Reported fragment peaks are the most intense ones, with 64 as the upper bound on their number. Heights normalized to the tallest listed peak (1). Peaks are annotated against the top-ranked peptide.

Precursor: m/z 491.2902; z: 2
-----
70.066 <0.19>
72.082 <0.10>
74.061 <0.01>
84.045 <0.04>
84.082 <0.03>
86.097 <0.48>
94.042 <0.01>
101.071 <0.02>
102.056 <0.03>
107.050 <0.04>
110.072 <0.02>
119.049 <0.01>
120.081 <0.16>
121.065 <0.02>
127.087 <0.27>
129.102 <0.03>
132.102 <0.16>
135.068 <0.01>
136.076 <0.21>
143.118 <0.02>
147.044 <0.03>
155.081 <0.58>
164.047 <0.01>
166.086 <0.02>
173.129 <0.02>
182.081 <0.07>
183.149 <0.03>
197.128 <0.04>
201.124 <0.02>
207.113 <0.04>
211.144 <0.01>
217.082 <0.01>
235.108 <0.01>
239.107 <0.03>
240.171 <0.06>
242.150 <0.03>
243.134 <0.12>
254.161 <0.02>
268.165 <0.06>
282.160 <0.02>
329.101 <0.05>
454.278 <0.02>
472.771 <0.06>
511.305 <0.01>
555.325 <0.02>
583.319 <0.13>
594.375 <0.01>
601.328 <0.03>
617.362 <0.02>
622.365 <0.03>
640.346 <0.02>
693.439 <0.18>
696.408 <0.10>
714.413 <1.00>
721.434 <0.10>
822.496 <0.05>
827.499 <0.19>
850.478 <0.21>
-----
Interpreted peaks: 714.413 y6, 155.081 b2, 86.097 imm L/I, 127.087 a2, 850.478 b8, 827.499 y7, 70.066 imm P, 693.439 a7, 132.102 y1, 583.319 PRTVE internal, 243.134 y2-H2O, 721.434 b7, 72.082 imm V, 696.408 y6-H2O, 240.171 a3, 268.165 b3, 84.045 imm E-H2O, 102.056 imm E, 622.365 b6, 183.149 PL-CO internal, 201.124 TV internal, 617.362 y5, 254.161 PR internal, 454.278 PRTV internal, 173.129 TV-CO internal, 211.144 PL internal, 594.375 a6, 74.061 imm T
Peptide: GPLPRTVEL (99%)
Taxon: Homo sapiens
Precursor neutral mass: 980.566 Da

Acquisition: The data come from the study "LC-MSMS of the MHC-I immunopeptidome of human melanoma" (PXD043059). Taxonomy: Homo sapiens. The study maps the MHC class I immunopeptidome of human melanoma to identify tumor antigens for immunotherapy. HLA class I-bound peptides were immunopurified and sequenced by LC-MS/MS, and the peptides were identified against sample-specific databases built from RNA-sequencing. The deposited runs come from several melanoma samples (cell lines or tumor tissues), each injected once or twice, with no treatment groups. Conditions of this sample: extract: MHC class I immunoprecipitated peptides. Protease: none. Mass spectrometer: orbitrap.